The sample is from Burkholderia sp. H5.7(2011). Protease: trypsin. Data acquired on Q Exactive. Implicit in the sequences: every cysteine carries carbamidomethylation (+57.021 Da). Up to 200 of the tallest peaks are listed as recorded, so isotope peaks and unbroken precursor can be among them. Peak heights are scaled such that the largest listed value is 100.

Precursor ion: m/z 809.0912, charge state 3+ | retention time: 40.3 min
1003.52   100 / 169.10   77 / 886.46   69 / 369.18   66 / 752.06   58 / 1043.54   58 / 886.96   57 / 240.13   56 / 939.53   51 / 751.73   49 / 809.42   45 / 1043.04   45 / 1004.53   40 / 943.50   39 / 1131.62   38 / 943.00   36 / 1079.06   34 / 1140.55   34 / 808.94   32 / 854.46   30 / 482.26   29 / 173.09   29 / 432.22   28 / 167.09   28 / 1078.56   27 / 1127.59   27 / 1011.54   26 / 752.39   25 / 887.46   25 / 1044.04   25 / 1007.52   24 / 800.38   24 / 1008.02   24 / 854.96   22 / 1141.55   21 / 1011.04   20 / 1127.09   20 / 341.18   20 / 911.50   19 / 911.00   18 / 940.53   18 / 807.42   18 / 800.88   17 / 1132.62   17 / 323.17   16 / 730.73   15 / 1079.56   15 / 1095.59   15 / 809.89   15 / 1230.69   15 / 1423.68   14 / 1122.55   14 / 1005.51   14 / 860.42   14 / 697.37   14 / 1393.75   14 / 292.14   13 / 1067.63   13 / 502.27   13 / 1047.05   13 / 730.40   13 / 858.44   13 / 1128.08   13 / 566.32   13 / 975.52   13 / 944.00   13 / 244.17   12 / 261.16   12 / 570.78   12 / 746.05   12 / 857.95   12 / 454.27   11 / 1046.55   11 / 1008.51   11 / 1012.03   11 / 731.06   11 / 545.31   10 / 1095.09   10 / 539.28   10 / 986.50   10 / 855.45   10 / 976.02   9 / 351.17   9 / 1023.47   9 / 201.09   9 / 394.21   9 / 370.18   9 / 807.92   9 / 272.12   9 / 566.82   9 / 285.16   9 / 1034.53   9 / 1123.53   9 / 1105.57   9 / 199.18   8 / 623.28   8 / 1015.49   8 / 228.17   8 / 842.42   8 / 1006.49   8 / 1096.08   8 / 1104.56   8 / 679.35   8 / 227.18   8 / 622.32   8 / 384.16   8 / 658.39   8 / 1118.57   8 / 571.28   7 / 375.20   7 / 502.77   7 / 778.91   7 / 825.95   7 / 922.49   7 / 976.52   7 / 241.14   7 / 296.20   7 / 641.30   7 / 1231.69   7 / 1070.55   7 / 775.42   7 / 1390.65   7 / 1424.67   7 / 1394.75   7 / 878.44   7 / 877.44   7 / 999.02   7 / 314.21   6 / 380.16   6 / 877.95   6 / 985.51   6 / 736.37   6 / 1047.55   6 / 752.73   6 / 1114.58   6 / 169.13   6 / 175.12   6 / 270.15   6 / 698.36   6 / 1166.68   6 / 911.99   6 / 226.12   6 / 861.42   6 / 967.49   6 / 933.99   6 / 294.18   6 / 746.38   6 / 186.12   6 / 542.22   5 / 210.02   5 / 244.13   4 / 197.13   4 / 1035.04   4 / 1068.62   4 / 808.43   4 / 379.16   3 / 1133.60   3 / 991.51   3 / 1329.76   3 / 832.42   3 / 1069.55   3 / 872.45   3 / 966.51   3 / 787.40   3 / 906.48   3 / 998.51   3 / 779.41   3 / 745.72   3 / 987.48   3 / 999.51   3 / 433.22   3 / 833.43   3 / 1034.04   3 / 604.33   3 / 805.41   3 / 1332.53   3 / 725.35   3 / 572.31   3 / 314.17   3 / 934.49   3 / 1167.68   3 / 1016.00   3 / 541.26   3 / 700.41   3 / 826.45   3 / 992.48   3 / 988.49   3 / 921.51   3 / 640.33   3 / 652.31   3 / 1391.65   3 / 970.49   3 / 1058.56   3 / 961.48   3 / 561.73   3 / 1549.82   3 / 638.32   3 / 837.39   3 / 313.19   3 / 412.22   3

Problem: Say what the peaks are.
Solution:
261.16 → y2
375.20 → y3
432.22 → y4
545.31 → y5
658.39 → y6
906.48 → y8
1003.52 → y9
502.27 → y9++
1131.62 → y10
566.32 → y10++
1230.69 → y11
1393.75 → y12
778.91 → y13++
807.42 → y14++
857.95 → y15++
886.46 → y16++
943.00 → y17++
1007.52 → y18++
1043.04 → y19++
1078.56 → y20++
1127.09 → y21++
751.73 → y21+++
173.09 → b2
270.15 → b3
341.18 → b4
412.22 → b5
541.26 → b6
244.13 → y2-NH3
939.53 → y9-CH4SO
985.51 → y9-H2O
986.50 → y9-NH3
1329.76 → y12-CH4SO
825.95 → y15-CH4SO++
854.46 → y16-CH4SO++
877.44 → y16-H2O++
911.00 → y17-CH4SO++
933.99 → y17-H2O++
975.52 → y18-CH4SO++
998.51 → y18-H2O++
1011.04 → y19-CH4SO++
1034.04 → y19-H2O++
1034.53 → y19-NH3++
1069.55 → y20-H2O++
1095.09 → y21-CH4SO++
1118.57 → y21-NH3++
323.17 → b4-H2O
394.21 → b5-H2O
313.19 → a4
169.10 → internal AP
199.18 → internal LL-CO
201.09 → internal AE
227.18 → internal LL
228.17 → internal VK
240.13 → internal APA
272.12 → internal AAE
285.16 → internal LGN
314.17 → internal AEL
369.18 → internal PAAE
379.16 → internal GTGY
384.16 → internal GYY
482.26 → internal PAAEL
539.28 → internal PAAELG
572.31 → internal PTM[+15.9949]LL
241.14 → internal APA isotope
370.18 → internal PAAE isotope
433.22 → y4 isotope
502.77 → y9++ isotope
566.82 → y10++ isotope
752.06 → y21+++ isotope
752.39 → y21+++ 2nd isotope
752.73 → y21+++ 3rd isotope
779.41 → y13++ isotope
807.92 → y14++ isotope
808.43 → y14++ 2nd isotope
826.45 → y15-CH4SO++ isotope
854.96 → y16-CH4SO++ isotope
858.44 → y15++ isotope
877.95 → y16-H2O++ isotope
878.44 → y16-H2O++ 2nd isotope
886.96 → y16++ isotope
887.46 → y16++ 2nd isotope
911.50 → y17-CH4SO++ isotope
934.49 → y17-H2O++ isotope
940.53 → y9-CH4SO isotope
943.50 → y17++ isotope
944.00 → y17++ 2nd isotope
976.02 → y18-CH4SO++ isotope
976.52 → y18-CH4SO++ 2nd isotope
1004.53 → y9 isotope
1008.02 → y18++ isotope
1011.54 → y19-CH4SO++ isotope
1043.54 → y19++ isotope
1044.04 → y19++ 2nd isotope
1079.06 → y20++ isotope
1079.56 → y20++ 2nd isotope
1095.59 → y21-CH4SO++ isotope
1127.59 → y21++ isotope
1128.08 → y21++ 2nd isotope
1132.62 → y10 isotope
1231.69 → y11 isotope
1394.75 → y12 isotope

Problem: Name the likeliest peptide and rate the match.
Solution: TAPAAELGTGYYVKPTM[+15.9949]LLGNNK
Posterior probability: 0.99